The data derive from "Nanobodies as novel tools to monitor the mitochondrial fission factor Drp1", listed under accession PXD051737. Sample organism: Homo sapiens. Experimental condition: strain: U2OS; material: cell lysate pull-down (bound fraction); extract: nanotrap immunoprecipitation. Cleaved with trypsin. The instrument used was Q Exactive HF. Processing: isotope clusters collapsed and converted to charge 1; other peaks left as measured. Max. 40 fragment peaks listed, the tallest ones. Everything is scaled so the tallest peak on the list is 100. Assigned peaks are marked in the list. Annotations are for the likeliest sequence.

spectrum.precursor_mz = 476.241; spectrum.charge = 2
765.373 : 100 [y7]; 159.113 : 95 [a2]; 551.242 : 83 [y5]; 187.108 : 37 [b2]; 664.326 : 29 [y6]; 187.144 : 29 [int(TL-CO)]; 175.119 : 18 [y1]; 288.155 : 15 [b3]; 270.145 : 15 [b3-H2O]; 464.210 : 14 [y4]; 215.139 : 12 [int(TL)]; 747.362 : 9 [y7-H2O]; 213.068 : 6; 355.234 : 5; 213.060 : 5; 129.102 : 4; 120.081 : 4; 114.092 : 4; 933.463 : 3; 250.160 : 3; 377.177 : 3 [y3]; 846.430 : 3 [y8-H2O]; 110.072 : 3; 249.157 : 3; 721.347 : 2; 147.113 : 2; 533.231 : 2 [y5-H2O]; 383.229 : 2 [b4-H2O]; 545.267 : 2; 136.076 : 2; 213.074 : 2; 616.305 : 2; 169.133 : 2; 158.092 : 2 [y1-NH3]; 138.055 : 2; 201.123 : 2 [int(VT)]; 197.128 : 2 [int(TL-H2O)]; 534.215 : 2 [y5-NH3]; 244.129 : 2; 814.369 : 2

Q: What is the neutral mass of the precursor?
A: That works out to 950.467 Da: (m/z − 1.00728) × 2.

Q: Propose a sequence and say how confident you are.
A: SVTLSSSDR
Match probability: 0.99
Other candidates: none

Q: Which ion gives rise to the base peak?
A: m/z 765.373 = y7; the last 7 residues (TLSSSDR), charge 1+.